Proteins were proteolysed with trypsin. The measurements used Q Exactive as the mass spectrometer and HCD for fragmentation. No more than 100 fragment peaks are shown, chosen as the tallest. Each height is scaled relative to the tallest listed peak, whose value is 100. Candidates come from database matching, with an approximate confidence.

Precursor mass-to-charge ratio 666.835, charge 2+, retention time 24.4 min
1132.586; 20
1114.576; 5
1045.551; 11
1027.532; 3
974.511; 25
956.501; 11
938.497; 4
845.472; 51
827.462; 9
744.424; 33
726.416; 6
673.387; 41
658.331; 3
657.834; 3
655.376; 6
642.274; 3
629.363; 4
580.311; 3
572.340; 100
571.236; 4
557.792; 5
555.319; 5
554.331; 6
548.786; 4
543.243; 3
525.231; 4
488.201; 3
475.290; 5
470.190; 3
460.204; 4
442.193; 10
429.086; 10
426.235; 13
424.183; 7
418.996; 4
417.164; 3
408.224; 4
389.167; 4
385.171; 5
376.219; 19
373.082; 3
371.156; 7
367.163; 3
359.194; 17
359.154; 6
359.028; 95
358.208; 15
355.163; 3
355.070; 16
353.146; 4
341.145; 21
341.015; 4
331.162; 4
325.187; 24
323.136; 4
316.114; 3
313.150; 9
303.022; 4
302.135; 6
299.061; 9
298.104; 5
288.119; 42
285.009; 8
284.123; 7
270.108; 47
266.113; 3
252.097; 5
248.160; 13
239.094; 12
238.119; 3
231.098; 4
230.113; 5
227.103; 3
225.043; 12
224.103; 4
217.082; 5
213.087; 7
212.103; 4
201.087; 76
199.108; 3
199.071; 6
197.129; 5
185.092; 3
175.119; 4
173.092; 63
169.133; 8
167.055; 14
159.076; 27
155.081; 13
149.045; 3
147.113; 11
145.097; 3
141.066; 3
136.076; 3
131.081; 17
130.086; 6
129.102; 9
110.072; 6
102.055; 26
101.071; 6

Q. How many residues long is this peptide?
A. 13 residues in total.

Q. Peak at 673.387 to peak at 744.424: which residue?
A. The distance between the peaks is 71.037, which fits the residue mass of alanine (A), 71.037.

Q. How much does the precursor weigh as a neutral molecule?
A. Result 1331.655 Da; calc: (m/z − 1.00728) × 2.

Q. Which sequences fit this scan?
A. AESAETATPVQTK 99%

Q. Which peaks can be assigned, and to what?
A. 101.07 imm Q, 102.06 imm E, 129.10 y1-H2O, 130.09 y1-NH3, 131.08 int. SA-CO, 141.07 int. SA-H2O, 147.11 y1, 159.08 int. SA, 169.13 int. PV-CO, 173.09 a2, 197.13 int. PV, 199.07 int. ES-H2O, 199.11 int. TP, 201.09 b2, 212.10 int. QT-H2O, 213.09 int. ET-H2O, 217.08 int. ES, 230.11 int. QT, 231.10 int. ET, 248.16 y2, 270.11 b3-H2O, 284.12 int. AET-H2O, 288.12 b3, 302.14 int. AET, 325.19 int. PVQ, 331.16 a4, 341.15 b4-H2O, 358.21 y3-H2O, 359.15 b4, 359.19 y3-NH3, 376.22 y3, 389.17 int. SAET, 417.16 int. ESAE, 426.24 int. TPVQ, 460.20 a5, 470.19 b5-H2O, 475.29 y4, 488.20 b5, 554.33 y5-H2O, 555.32 y5-NH3, 557.79 y11-H2O++, 571.24 b6-H2O, 572.34 y5, 642.27 b7-H2O, 655.38 y6-H2O, 657.83 parent-H2O++, 658.33 parent-H2O++ M+1, 673.39 y6, 726.42 y7-H2O, 744.42 y7, 827.46 y8-H2O, 845.47 y8, 956.50 y9-H2O, 974.51 y9, 1027.53 y10-H2O, 1045.55 y10, 1114.58 y11-H2O, 1132.59 y11

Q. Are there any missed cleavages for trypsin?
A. The peptide contains none.

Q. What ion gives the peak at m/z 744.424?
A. m/z 744.424 is identified as y7, representing the last 7 residues (ATPVQTK), charge 1+.

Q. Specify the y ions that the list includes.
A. y1, y2, y3, y4, y5, y6, y7, y8, y9, y10 and y11.

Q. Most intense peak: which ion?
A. At m/z 572.340: y5, corresponding to the last 5 residues (PVQTK), charge 1+.